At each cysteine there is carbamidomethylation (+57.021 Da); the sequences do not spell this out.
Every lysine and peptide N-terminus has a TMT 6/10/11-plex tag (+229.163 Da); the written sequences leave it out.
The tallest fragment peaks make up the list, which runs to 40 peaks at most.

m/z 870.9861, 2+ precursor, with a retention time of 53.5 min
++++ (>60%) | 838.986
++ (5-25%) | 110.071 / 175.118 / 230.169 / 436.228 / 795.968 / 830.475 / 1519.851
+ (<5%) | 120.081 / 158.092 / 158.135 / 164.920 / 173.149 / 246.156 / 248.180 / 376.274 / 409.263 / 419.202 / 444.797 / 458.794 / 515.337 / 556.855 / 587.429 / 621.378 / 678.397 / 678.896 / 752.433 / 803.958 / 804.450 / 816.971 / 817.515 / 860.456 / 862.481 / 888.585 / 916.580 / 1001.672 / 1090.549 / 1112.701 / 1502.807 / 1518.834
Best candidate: KTEVLM(ox)ENFR
P(correct): 99%
Backbone bonds with an ion: 6 of 9
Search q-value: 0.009
Protein's organism: Mus musculus
Observed mass: 1739.958 Da
Order taken from the database: T2-E3, M6-E7, N8-F9
Assignments: 120.081 is Imm-F; 158.092 is y1-17; 175.118 is y1; 230.169 is tag ion; 419.202 is y3-17; 436.228 is y3; 515.337 is b5^2+; 587.429 is b1; 817.515 is b3; 838.986 is prec-64^2+; 860.456 is y7-64; 862.481 is prec-17^2+; 888.585 is a4; 916.580 is b4; 1090.549 is y9-64; 1112.701 is b6-64

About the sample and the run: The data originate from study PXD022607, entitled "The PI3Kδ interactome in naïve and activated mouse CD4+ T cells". Sample organism: Mus musculus. Recorded for this sample: material: CD4+ T cell blasts; extract: streptavidin affinity purification; mixed: p110δ-AviTag vs control pull-down, unstimulated vs TCR-stimulated. The enzyme used for digestion was trypsin. For these measurements the instrument was Q Exactive Plus and fragmentation was done by HCD.